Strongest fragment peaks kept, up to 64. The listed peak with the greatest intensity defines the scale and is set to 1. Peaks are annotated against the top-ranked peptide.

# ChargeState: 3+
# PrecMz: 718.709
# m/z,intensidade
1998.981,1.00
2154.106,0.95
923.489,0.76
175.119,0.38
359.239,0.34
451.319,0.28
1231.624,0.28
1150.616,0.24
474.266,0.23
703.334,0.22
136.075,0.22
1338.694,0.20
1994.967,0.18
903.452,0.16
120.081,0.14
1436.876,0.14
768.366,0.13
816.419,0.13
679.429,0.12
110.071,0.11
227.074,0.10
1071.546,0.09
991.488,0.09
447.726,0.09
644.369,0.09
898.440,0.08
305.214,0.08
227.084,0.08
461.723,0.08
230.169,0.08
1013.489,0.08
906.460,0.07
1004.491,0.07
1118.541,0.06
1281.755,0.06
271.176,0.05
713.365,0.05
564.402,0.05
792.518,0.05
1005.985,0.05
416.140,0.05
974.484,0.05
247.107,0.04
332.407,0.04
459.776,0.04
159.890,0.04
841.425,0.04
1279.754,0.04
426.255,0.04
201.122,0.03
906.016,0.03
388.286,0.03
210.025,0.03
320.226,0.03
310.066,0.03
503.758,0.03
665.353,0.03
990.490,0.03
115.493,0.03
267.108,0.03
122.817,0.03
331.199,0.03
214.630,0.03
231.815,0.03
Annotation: 175.119 -> y1 | 359.239 -> y3 | 474.266 -> y4 | 703.334 -> y6 | 816.419 -> y7 | 903.452 -> y8 | 1004.491 -> y9 | 1118.541 -> y10 | 1231.624 -> y11 | 331.199 -> b3++ | 923.489 -> b5 | 1150.616 -> b7 | 1338.694 -> b9 | 898.440 -> b13++ | 271.176 -> y2-NH3 | 644.369 -> b3-NH3 | 906.460 -> b5-NH3 | 2154.106 -> prec | 201.122 -> int. SI | 416.140 -> int. NDDA | 120.081 -> immonium F | 305.214 -> tag ion
Best hit: (+304.21)-RAEFDLNTSINDDAIR
Chance of being right: 99%
Modifications: a TMTpro tag on the N-terminus
Formula: C85[13C]7H149N25[15N]2O32
Explained intensity: 55%
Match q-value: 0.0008
Observed mass: 2153.105 Da

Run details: Digestion of the proteins employed trypsin. Source instrument: Orbitrap Exploris 480. Note that fragments of known charge are reported as if singly charged.